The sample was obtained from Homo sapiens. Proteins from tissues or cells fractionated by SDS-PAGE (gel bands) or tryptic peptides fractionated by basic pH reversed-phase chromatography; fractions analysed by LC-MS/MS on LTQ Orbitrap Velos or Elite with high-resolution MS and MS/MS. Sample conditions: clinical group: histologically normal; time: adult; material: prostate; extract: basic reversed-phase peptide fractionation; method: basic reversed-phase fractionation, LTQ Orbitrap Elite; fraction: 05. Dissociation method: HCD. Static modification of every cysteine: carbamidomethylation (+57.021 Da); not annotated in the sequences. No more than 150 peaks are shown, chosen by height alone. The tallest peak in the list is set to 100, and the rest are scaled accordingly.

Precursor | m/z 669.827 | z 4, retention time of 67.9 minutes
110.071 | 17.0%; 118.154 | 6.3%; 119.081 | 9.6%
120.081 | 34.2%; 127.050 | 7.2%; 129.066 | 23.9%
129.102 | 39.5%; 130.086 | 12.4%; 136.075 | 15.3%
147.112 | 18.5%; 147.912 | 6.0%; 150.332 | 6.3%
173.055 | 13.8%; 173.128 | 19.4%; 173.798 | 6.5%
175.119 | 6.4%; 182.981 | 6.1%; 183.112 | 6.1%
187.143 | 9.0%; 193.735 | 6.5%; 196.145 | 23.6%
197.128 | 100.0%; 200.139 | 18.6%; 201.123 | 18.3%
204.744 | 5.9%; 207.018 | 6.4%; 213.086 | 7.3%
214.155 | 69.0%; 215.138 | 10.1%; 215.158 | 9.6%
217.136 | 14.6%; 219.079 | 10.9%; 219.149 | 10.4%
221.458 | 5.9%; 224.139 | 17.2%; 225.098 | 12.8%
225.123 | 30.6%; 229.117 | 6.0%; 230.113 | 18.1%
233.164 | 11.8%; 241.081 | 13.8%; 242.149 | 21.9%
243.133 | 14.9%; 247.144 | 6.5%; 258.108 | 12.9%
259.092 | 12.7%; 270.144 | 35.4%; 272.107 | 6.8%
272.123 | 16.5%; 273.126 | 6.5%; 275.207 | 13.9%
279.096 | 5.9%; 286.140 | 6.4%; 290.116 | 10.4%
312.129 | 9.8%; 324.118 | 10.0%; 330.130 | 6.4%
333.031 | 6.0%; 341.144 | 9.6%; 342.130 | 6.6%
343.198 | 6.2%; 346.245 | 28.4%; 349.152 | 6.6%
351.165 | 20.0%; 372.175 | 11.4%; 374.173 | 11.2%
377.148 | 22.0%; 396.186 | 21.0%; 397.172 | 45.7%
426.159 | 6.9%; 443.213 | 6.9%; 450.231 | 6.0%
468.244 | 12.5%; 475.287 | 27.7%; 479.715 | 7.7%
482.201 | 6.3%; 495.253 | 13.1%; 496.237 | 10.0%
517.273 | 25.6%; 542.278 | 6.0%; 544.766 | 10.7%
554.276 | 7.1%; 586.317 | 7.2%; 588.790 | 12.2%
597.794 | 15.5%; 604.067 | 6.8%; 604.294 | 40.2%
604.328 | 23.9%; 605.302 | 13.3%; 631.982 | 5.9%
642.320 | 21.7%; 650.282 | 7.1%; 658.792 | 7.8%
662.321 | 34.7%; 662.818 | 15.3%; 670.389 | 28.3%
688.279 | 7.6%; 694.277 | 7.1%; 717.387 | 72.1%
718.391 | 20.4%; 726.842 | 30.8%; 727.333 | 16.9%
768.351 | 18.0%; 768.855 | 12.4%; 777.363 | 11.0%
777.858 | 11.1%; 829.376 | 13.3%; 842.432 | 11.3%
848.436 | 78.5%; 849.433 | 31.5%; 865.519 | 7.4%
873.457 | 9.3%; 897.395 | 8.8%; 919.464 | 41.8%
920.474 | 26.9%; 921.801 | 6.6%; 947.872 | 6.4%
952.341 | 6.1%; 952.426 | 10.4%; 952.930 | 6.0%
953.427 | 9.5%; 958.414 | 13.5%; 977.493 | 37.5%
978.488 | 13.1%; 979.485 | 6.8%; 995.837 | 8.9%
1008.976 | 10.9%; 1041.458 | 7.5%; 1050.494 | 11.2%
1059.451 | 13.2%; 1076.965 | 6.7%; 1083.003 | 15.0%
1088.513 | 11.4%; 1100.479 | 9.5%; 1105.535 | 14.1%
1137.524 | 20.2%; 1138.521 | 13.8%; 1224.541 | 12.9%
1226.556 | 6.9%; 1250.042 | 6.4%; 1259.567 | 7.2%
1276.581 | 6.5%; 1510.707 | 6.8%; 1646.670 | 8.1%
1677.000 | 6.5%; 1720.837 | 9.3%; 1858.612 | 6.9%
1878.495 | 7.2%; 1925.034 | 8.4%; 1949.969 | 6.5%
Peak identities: 147.112 is y(1) | 275.207 is y(2) | 346.245 is y(3) | 475.287 is y(4) | 604.328 is y(5) | 977.493 is y(8) | 1008.976 is y(17)^2 | 242.149 is b(2) | 129.102 is y(1)-H2O | 130.086 is y(1)-NH3 | 586.317 is y(5)-H2O | 544.766 is y(9)-NH3^2 | 224.139 is b(2)-H2O | 225.123 is b(2)-NH3 | 396.186 is b(4)-H2O | 397.172 is b(4)-NH3 | 495.253 is b(5)-H2O | 496.237 is b(5)-NH3 | 642.320 is b(6)-H2O | 842.432 is b(8)-H2O | 597.794 is b(11)-H2O^2 | 662.321 is b(12)-H2O^2 | 726.842 is b(13)-H2O^2 | 727.333 is b(13)-NH3^2 | 777.363 is b(14)-H2O^2 | 214.155 is a(2) | 272.123 is int GDV | 286.140 is int IGD | 312.129 is int SHS | 330.130 is int EEA | 372.175 is int LEE | 374.173 is int EML | 443.213 is int LEEA | 482.201 is int HSQE | 110.071 is immonium H | 120.081 is immonium F | 215.158 is a(2) isotope | 273.126 is int GDV isotope | 662.818 is b(12)-H2O^2 isotope | 777.858 is b(14)-H2O^2 isotope | 978.488 is y(8) isotope | 979.485 is y(8) 2nd isotope
Best candidate: QIGDVFISHSQEETQEMLEEAKK - 0.90
Formula: C114H182N30O42S
Calculated mass: 2675.2749 Da
Share of listed intensity explained: 35%
Protein: Prefoldin subunit 4 (PFDN4, Q9NQP4)
Species: Homo sapiens
Observed mass: 2675.279 Da
Order not fixed by the main ion series: Q1-I2, G3-F6, I7-Q15, E16-L18